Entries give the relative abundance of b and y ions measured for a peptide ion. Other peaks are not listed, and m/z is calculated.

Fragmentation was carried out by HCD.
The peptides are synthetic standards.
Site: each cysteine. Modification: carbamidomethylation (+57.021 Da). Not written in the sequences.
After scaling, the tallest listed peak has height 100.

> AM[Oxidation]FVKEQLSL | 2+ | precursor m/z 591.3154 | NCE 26
132.102	24 y1
219.080	52 b2
219.134	100 y2
332.218	7 y3
366.148	31 b3
425.710	27 b7^2
465.217	22 b4
482.252	20 b8^2
525.768	32 b9^2
555.797	4 y9^2
717.414	33 y6
722.354	6 b6
816.483	24 y7
850.413	51 b7
1050.529	16 b9

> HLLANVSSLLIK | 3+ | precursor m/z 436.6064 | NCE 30
147.113	36 y1
251.150	38 b2
260.197	30 y2
364.234	33 b3
373.281	15 y3
435.271	45 b4
486.365	12 y4
529.334	9 y10^2
549.314	100 b5
573.397	49 y5
648.383	16 b6
660.429	80 y6
759.497	10 y7

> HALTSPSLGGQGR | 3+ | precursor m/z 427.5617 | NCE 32
175.119	13 y1
209.103	20 b2
232.140	3 y2
322.187	7 b3
347.680	2 b7^2
360.199	3 y3
386.209	3 y8^2
404.222	2 b8^2
417.220	16 y4
423.235	4 b4
474.242	100 y5
510.267	23 b5
587.326	19 y6
674.358	13 y7
694.352	10 b7

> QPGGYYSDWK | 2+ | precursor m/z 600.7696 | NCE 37
147.113	46 y1
333.192	100 y2
431.193	1 y6^2
448.219	14 y3
535.251	35 y4
698.314	39 y5
753.320	1 b7
861.378	8 y6
918.399	4 y7
975.421	18 y8

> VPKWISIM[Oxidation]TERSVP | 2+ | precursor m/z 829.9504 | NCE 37
116.071	26 y1
197.128	25 b2
325.223	36 b3
458.272	15 y4
511.303	48 b4
587.315	14 y5
624.387	13 b5
688.362	11 y6
722.884	11 b12^2
971.538	100 b8
1035.514	43 y9
1148.598	26 y10
1334.677	18 y11

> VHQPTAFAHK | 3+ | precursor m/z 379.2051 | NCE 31
147.113	21 y1
237.135	57 b2
251.642	13 y4^2
282.150	25 b5^2
284.172	52 y2
355.209	52 y3
365.193	100 b3
502.277	64 y4
563.294	37 b5
573.314	55 y5

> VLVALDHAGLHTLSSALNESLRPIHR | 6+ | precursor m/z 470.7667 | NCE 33
175.119	47 y1
213.160	49 b2
261.661	3 y4^2
312.178	7 y2
312.228	5 b3
339.712	6 y5^2
383.265	2 b4
396.254	23 y6^2
425.262	3 y3
439.770	58 y7^2
495.293	10 b10^2
504.291	64 y8^2
522.315	32 y4
561.312	100 y9^2
563.822	3 b11^2
565.316	6 y15^3
614.346	7 b12^2
617.854	15 y10^2
653.373	8 y11^2
670.888	6 b13^2
691.383	4 y19^3
696.889	14 y12^2
740.405	41 y13^2
775.412	4 y21^3
793.438	5 b16^2
796.947	14 y14^2
847.471	10 y15^2
916.000	4 y16^2
989.578	3 b10